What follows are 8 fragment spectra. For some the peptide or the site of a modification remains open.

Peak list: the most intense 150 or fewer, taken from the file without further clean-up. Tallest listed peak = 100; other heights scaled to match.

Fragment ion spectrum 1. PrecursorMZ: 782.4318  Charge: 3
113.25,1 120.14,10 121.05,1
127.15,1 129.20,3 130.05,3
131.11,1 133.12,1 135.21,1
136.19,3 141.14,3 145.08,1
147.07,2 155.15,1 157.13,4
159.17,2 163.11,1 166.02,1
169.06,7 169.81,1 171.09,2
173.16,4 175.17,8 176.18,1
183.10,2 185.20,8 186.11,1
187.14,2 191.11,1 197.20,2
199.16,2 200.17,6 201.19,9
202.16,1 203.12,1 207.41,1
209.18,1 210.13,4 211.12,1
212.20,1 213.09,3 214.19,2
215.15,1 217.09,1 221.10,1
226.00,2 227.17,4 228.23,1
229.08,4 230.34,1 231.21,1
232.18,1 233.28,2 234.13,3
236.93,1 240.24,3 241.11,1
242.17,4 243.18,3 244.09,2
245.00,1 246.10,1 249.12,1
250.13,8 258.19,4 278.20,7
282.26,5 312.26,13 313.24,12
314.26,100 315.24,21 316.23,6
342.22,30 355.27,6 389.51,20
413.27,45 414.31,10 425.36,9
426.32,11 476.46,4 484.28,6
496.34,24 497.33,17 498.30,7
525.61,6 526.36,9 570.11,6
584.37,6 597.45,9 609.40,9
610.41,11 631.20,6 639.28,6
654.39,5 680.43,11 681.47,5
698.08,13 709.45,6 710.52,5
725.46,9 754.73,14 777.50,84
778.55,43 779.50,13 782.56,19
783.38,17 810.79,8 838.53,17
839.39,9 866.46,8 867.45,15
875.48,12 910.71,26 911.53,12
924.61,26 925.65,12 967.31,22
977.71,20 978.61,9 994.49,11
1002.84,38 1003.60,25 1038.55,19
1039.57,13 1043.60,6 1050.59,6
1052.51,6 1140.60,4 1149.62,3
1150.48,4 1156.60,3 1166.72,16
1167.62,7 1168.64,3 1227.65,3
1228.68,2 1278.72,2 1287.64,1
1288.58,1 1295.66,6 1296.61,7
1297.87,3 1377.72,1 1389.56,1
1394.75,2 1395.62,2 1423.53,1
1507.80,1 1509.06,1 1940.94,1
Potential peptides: {"C[+125.0477]IALAQLLVEQNFPAIAIHR": "90%"}
Organism: Homo sapiens
Matched peaks: 314.26: a2 | 777.50: y7 | 413.27: b3 | 778.55: y7 isotope | 1002.84: y18++ | 342.22: b2 | 910.71: y16++ | 924.61: y8 | 496.34: y4 | 967.31: y17++ | 389.51: y7++ | 1038.55: y9 | 838.53: b7 | 1166.72: y10 | 754.73: y13++ | 1039.57: y9 isotope | 312.26: y2 | 698.08: y12++ | 875.48: y15++ | 680.43: y6 | 120.14: F immonium | 414.31: b3 isotope | 526.36: b4 | 597.45: b5 | 725.46: b6 | 425.36: y3 | 609.40: y5 | 201.19: a1 | 839.39: b7 isotope | 810.79: y14++ | 175.17: y1 | 1167.62: y10 isotope | 1295.66: y11 | 1050.59: b9 | 654.39: b11++ | 681.47: y6 isotope

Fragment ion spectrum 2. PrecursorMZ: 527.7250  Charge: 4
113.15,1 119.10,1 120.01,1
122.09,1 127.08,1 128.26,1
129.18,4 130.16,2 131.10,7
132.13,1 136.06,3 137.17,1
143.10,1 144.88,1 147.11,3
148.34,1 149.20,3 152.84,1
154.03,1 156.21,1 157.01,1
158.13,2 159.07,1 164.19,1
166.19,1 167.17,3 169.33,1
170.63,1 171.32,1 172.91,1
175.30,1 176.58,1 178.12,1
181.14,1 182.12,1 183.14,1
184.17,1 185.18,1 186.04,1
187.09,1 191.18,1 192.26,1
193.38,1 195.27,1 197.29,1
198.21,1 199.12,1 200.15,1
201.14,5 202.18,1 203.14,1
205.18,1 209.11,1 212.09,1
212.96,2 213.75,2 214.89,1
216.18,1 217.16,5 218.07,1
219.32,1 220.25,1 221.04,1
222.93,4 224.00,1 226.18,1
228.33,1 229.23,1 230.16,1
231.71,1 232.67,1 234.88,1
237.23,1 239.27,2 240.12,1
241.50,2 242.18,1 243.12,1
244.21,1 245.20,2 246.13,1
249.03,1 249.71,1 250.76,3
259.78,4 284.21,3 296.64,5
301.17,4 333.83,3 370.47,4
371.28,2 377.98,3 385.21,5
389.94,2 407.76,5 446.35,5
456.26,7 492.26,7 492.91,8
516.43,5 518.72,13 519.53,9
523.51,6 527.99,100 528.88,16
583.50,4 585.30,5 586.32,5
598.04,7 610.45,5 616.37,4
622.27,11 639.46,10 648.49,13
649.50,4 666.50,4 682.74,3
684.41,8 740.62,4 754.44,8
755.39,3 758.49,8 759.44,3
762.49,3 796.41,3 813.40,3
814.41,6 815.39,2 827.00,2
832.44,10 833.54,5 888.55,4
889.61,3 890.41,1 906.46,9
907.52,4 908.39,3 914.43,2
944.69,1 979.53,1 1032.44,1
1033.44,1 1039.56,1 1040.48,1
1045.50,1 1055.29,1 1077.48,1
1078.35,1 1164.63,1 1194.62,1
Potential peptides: {"DEYERHNSYTC[+125.0477]EATHK": "90%"}
Matched peaks: 648.49: b10++ | 622.27: y14+++ | 456.26: y4 | 598.04: b9++ | 523.51: precursor-H2O++++ | 217.16: a2 | 385.21: y3 | 516.43: b8++ | 585.30: y5 | 129.18: y1-H2O | 136.06: Y immonium | 284.21: y2 | 813.40: y6 | 796.41: y6-NH3 | 147.11: y1 | 762.49: b11++ | 245.20: b2 | 827.00: b12++ | 914.43: y7 | 1077.48: y8 | 1078.35: y8 isotope | 1194.62: b9 | 1164.63: y9

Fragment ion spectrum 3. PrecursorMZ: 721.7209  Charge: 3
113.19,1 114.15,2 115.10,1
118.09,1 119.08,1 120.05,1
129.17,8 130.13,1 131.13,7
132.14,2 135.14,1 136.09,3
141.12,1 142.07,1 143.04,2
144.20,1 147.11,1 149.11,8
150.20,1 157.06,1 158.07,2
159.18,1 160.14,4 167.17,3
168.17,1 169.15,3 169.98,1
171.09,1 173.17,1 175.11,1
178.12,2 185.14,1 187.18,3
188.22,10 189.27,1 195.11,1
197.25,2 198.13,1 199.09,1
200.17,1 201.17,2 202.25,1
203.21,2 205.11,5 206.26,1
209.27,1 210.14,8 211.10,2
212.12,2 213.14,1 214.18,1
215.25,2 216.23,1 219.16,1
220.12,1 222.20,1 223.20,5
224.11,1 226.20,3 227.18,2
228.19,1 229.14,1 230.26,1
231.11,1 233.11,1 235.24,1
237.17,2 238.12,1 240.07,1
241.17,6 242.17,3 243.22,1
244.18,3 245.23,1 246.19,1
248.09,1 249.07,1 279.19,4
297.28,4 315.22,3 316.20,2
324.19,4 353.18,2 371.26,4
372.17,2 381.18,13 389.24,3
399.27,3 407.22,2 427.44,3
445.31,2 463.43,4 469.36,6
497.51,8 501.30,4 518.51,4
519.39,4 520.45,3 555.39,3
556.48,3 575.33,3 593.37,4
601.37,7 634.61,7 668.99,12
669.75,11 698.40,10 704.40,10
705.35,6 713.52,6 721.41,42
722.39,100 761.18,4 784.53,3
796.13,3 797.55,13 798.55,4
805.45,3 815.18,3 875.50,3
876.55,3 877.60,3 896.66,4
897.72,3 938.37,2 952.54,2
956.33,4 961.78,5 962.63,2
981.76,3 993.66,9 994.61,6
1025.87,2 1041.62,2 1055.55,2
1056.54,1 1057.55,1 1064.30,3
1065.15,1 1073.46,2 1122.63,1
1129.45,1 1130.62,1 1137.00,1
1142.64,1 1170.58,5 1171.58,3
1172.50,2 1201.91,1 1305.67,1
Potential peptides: {"IKELNNTC[+125.0477]EPVVTQPKPK": "90%"}
Organism: Homo sapiens
Matched peaks: 797.55: y7 | 698.40: y6 | 993.66: y9 | 129.17: y1-H2O | 497.51: y9++ | 634.61: b10++ | 469.36: y4 | 994.61: y9 isotope | 961.78: y16++ | 1170.58: b9 | 798.55: y7 isotope | 371.26: b3 | 1171.58: b9 isotope | 244.18: y2 | 1025.87: y17++ | 353.18: b3-H2O | 1041.62: b8 | 1122.63: y10 | 147.11: y1 | 235.24: y4++

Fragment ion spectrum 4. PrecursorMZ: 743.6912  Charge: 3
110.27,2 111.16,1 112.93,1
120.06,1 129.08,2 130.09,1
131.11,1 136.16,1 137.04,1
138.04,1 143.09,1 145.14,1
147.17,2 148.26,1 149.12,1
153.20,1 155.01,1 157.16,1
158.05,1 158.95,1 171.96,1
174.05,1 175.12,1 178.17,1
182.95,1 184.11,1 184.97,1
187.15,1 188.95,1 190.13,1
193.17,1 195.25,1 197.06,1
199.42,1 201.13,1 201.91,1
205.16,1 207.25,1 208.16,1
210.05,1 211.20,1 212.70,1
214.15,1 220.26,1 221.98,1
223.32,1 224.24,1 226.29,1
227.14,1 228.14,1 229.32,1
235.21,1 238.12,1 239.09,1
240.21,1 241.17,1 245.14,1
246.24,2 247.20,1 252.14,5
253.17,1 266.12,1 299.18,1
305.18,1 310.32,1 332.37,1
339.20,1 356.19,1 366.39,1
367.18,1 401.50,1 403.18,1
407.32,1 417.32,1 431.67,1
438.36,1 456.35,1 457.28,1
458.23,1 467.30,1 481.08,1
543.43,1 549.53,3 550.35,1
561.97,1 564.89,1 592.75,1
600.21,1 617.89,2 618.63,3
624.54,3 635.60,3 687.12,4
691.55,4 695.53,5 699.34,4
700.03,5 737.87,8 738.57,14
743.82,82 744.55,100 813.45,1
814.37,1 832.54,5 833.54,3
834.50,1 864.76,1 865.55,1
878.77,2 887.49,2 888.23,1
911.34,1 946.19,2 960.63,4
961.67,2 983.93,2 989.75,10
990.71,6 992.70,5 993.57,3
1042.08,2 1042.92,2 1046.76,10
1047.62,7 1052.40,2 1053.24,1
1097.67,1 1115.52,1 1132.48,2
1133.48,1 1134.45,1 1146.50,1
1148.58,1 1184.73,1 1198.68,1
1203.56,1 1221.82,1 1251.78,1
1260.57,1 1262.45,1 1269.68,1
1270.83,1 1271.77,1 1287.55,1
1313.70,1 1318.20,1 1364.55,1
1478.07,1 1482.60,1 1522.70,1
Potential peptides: {"HNSYTC[+125.0477]EATHKTSTSPIVK": "90%"}
Matched peaks: 1046.76: y18++ | 989.75: y17++ | 737.87: precursor-H2O+++ | 992.70: b17++ | 832.54: y8 | 252.14: b2 | 700.03: y13++ | 960.63: y9 | 699.34: b11++ | 549.53: y10++ | 833.54: y8 isotope | 624.54: b16+++ | 961.67: y9 isotope | 1042.08: b18++ | 110.27: H immonium | 946.19: y16++ | 246.24: y2 | 147.17: y1 | 887.49: b15++ | 1132.48: b9 | 129.08: y1-H2O | 864.76: y15++ | 600.21: y11++ | 481.08: y9++ | 1097.67: y10 | 456.35: y4 | 339.20: b3 | 813.45: b6-H2O | 235.21: b2-NH3 | 228.14: y2-H2O | 543.43: y5 | 438.36: y4-H2O | 1115.52: b9-NH3 | 1133.48: b9 isotope | 224.24: a2 | 136.16: Y immonium

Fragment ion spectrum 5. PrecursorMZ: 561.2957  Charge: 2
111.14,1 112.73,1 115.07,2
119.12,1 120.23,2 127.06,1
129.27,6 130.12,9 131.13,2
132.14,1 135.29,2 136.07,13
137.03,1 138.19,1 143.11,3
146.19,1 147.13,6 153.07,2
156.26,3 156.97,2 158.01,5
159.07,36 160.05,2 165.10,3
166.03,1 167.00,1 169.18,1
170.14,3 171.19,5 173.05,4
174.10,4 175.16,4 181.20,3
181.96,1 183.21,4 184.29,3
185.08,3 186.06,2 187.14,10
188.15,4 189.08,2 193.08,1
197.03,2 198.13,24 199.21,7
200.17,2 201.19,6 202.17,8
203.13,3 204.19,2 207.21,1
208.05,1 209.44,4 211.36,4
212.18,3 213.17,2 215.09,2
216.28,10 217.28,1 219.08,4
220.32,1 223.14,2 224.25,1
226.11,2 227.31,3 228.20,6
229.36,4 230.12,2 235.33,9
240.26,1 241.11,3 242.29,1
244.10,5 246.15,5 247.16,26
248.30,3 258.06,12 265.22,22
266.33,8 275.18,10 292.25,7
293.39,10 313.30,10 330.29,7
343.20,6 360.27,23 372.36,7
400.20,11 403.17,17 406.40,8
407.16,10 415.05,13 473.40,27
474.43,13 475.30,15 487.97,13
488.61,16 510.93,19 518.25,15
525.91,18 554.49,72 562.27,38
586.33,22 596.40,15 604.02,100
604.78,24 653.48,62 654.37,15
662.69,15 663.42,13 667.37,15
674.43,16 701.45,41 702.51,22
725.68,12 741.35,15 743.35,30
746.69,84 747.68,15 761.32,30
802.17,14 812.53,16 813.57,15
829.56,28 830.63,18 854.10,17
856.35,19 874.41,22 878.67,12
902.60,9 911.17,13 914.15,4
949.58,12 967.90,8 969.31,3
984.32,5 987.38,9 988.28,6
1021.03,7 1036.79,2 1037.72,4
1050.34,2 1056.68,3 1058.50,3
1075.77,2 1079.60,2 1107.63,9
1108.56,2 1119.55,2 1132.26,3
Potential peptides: {"EYQDLLNVK": "98%"}
Calculated monoisotopic mass: 1120.5764 Da; Precursor mass error: +0.4 ppm; Matched intensity: 20%
Matched peaks: 701.45: y6 | 829.56: y7 | 473.40: y4 | 360.27: y3 | 265.22: a2 | 586.33: y5 | 702.51: y6 isotope | 830.63: y7 isotope | 403.17: b3-H2O | 812.53: y7-NH3 | 518.25: b4-H2O | 136.07: Y immonium | 275.18: b2-H2O | 130.12: y1-NH3 | 343.20: y3-NH3 | 147.13: y1 | 228.20: y2-H2O | 246.15: y2

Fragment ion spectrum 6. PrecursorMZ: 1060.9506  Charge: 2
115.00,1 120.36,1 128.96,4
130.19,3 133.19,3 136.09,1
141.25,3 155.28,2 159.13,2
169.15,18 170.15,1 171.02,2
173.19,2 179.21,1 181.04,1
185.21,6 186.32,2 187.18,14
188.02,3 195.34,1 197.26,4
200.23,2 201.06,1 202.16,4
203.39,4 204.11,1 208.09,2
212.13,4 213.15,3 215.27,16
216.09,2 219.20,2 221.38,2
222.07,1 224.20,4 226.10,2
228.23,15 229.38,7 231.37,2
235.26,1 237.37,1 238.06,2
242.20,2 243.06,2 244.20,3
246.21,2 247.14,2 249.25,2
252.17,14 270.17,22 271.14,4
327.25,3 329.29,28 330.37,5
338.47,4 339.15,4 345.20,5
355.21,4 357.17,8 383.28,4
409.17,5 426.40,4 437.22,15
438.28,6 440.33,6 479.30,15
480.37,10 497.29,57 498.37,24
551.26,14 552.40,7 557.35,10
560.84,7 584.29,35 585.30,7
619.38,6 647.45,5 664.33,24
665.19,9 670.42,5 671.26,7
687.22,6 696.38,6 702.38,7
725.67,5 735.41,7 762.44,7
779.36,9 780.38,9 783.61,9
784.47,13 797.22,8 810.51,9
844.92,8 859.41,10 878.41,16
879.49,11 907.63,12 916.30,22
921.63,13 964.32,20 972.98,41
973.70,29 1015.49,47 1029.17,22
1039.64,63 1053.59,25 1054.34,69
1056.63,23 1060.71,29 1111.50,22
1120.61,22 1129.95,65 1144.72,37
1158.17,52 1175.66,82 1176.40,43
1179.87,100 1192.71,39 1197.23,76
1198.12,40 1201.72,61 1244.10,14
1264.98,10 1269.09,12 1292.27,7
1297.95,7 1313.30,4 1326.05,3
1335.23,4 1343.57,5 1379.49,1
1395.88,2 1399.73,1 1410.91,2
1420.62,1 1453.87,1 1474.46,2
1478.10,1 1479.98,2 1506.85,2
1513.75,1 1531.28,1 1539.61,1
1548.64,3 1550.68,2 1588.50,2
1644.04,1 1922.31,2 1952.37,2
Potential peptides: no reliable match

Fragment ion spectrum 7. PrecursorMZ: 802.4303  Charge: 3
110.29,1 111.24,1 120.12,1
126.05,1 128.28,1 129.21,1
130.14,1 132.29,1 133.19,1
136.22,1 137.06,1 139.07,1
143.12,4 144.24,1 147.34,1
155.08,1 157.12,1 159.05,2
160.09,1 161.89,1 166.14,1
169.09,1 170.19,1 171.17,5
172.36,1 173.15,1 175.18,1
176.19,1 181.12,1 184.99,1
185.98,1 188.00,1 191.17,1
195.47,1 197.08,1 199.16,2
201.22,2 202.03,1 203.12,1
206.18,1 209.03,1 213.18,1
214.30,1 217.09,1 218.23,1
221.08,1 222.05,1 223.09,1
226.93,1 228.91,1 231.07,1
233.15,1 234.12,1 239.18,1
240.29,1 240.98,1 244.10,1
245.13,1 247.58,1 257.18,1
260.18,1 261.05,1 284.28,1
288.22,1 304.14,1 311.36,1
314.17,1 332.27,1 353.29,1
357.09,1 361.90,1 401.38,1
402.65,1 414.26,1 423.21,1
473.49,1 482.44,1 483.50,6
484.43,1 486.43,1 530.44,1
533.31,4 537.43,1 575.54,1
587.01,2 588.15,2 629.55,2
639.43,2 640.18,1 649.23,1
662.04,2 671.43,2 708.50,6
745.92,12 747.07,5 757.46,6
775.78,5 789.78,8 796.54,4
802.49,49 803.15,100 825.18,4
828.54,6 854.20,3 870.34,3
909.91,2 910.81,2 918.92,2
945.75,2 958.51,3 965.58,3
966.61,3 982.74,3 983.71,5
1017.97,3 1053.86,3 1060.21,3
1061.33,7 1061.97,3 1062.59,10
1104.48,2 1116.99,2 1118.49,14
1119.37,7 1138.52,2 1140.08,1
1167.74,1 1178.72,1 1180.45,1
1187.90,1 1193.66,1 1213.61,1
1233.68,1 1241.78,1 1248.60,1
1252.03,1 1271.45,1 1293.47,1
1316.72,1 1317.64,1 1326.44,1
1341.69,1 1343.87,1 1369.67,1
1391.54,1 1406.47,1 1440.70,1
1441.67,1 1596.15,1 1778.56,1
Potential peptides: {"AVLSAEQLRDEEVHAGLGELLR": "99%"}
Calculated monoisotopic mass: 2404.2710 Da; Precursor mass error: -0.8 ppm; Matched intensity: 29%; Organism: Homo sapiens
Matched peaks: 1118.49: y20++ | 745.92: y20+++ | 789.78: b14++ | 1061.33: y19++ | 757.46: y7 | 483.50: y9++ | 828.54: y8 | 708.50: y19+++ | 171.17: b2 | 796.54: precursor-H2O+++ | 825.18: b15++ | 143.12: a2 | 1017.97: y18++ | 965.58: y9 | 854.20: y15++ | 982.74: y17++ | 201.22: y3++ | 909.91: b17++ | 662.04: y12++ | 401.38: y3 | 288.22: y2 | 284.28: b3 | 1167.74: y21++ | 353.29: b4-H2O | 1193.66: y11 | 530.44: y4 | 175.18: y1 | 1440.70: b13 | 1341.69: b12 | 110.29: H immonium | 1441.67: b13 isotope | 157.12: y1-H2O

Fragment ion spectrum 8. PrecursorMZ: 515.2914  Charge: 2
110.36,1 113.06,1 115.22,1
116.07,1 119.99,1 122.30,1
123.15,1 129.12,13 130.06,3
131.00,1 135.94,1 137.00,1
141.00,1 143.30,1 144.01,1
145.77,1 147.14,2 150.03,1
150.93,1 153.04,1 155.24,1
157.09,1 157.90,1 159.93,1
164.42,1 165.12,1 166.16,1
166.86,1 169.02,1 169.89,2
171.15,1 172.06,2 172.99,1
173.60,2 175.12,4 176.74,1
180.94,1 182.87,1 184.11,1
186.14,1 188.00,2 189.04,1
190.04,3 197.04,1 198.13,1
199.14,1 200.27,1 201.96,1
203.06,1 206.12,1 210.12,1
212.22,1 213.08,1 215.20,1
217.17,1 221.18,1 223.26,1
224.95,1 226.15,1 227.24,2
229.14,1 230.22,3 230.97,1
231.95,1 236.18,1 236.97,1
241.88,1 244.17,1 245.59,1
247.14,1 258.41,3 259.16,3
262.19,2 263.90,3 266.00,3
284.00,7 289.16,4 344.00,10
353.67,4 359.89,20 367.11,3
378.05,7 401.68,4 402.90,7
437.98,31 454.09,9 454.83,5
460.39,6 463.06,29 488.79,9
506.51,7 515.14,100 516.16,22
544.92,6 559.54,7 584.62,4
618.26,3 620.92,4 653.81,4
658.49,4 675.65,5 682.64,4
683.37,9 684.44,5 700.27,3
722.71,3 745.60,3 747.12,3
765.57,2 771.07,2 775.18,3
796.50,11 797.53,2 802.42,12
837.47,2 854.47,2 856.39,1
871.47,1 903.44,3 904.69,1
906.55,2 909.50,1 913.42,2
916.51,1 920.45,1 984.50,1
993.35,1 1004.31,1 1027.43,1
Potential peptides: not identified

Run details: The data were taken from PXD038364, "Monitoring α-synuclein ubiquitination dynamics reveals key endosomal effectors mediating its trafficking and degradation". Organism of origin: Homo sapiens. The study asks how newly ubiquitinated alpha-synuclein is trafficked and degraded, using a fluorescence complementation assay in living cells. Alpha-synuclein immunoprecipitates from HEK293 cells co-expressing alpha-synuclein with wild-type or conjugation-deficient (deltaGG) ubiquitin were analysed by label-free LC-MS/MS to find interacting proteins and ubiquitin chain types. Digestion protease: trypsin. Fragment m/z values are accurate only to about 0.5.